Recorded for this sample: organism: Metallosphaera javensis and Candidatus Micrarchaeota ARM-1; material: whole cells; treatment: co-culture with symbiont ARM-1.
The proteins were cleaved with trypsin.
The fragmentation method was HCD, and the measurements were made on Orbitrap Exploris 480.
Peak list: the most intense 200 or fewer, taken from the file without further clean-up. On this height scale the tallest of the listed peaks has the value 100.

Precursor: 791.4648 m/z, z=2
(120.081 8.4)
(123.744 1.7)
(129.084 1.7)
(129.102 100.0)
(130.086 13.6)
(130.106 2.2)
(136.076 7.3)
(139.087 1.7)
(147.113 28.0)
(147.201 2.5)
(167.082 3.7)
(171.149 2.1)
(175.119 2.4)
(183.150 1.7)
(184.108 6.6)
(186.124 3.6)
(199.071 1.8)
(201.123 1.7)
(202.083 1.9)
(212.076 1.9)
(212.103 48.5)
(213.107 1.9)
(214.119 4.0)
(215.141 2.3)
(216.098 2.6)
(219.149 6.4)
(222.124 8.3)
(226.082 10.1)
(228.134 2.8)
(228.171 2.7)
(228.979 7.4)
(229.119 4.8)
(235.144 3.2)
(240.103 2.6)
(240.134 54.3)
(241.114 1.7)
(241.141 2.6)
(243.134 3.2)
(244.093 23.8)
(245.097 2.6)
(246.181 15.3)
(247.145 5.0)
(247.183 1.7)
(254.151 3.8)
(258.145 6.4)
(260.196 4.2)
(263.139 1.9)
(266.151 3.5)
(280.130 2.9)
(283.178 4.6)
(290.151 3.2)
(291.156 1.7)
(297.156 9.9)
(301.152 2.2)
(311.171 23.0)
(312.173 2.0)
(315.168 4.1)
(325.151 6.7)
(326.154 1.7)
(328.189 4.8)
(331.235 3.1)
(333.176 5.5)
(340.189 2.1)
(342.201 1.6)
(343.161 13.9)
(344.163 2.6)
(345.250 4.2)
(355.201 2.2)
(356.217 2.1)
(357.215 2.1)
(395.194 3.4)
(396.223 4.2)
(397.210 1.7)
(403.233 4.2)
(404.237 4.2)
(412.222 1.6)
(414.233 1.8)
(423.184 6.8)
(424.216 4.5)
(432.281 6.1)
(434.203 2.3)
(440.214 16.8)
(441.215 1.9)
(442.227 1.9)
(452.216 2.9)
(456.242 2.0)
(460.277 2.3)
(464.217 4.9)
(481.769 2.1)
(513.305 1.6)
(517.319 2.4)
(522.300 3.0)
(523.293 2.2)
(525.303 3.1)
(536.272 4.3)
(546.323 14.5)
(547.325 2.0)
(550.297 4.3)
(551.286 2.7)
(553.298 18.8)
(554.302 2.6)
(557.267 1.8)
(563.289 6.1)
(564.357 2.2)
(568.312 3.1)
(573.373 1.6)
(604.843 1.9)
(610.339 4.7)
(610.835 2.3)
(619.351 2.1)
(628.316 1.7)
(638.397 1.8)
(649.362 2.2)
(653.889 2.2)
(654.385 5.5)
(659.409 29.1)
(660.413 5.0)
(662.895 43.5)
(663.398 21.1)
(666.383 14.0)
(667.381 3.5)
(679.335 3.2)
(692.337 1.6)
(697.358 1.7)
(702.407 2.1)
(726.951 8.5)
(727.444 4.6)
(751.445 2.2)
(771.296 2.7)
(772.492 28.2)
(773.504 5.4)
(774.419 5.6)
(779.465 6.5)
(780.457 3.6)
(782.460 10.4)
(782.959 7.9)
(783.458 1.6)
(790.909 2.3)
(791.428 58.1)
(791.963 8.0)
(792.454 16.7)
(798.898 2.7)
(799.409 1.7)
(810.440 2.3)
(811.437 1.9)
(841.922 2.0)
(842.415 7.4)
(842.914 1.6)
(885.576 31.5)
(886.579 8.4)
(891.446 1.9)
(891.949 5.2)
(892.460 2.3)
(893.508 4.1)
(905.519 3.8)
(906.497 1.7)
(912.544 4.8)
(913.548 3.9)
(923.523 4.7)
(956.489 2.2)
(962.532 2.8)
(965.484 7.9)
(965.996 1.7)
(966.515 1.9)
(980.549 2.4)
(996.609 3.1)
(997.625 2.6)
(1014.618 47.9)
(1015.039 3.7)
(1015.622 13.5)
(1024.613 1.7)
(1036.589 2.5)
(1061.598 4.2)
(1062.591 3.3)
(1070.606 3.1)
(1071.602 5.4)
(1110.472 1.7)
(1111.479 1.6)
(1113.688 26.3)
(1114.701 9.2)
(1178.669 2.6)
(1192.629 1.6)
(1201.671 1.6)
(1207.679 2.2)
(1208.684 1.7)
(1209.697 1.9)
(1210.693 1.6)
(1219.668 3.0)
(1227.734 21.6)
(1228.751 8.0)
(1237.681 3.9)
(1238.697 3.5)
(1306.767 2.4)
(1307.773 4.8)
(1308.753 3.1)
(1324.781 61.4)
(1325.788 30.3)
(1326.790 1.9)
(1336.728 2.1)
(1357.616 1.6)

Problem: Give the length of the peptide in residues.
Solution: 14 amino acid residues.

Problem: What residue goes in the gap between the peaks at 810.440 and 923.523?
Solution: The difference is 113.083, which corresponds to leucine or isoleucine (L/I), residue mass 113.084.

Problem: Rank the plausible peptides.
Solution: EKPNVELILNSVVK (very strong)

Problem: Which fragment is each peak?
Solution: 129.102 is y1-H2O, 1324.781 is y12, 240.134 is b2-H2O, 212.103 is PN internal, 1014.618 is y9, 662.895 is y12^2, 885.576 is y8, 1325.788 is y12 iso1, 659.409 is y6, 772.492 is y7, 147.113 is y1, 1113.688 is y10, 311.171 is PNV internal, 1227.734 is y11, 663.398 is y12^2 iso1, 553.298 is PNVEL internal, 440.214 is PNVE internal, 246.181 is y2, 546.323 is y5, 666.383 is PNVELI internal, 130.086 is y1-NH3, 1015.622 is y9 iso1, 782.460 is parent-H2O^2, 297.156 is LNS-H2O internal, 1114.701 is y10 iso1, 886.579 is y8 iso1, 782.959 is parent-H2O^2 iso1, 184.108 is PN-CO internal, 258.145 is b2, 432.281 is y4, 654.385 is y12-NH3^2, 660.413 is y6 iso1, 229.119 is VE internal, 610.339 is b11-H2O^2, 923.523 is b8, 550.297 is b5-H2O, 345.250 is y3, 315.168 is LNS internal, 214.119 is NV internal, 1237.681 is b11, 905.519 is b8-H2O, 186.124 is NV-CO internal, 667.381 is PNVELI internal iso1, 243.134 is EL internal, 679.335 is b6-H2O, 568.312 is b5, 996.609 is y9-H2O, 1219.668 is b11-H2O, 452.216 is b4-NH3, 228.134 is LN internal, 551.286 is b5-NH3, 228.171 is y2-H2O, 554.302 is PNVEL internal iso1, 1306.767 is y12-H2O, 215.141 is EL-CO internal, 610.835 is b11-H2O^2 iso1, 810.440 is b7, 653.889 is y12-H2O^2, 355.201 is b3, 301.152 is NSV internal, 130.106 is y1-H2O iso1, 356.217 is ELI internal, 312.173 is PNV internal iso1, 456.242 is NVEL internal, 547.325 is y5 iso1, 202.083 is NS internal, 1326.790 is y12 iso2, 213.107 is PN internal iso1, 441.215 is PNVE internal iso1, 811.437 is b7 iso1, 414.233 is LNSV internal, 397.210 is b7-NH3^2, 906.497 is b8-NH3, 201.123 is VE-CO internal, 697.358 is b6, 247.183 is y2 iso1, 342.201 is VEL internal, 783.458 is parent-H2O^2 iso2
Looks chimeric with: ENVVFVSGSDEHGTPIEIEAIK, 3+, precursor 790.73. Ions: 244.093 is b2, 260.196 is y2, 331.235 is y3, 343.161 is b3, 442.227 is b4, 460.277 is y4, 702.407 is y6, 912.544 is y8, 1070.606 is y10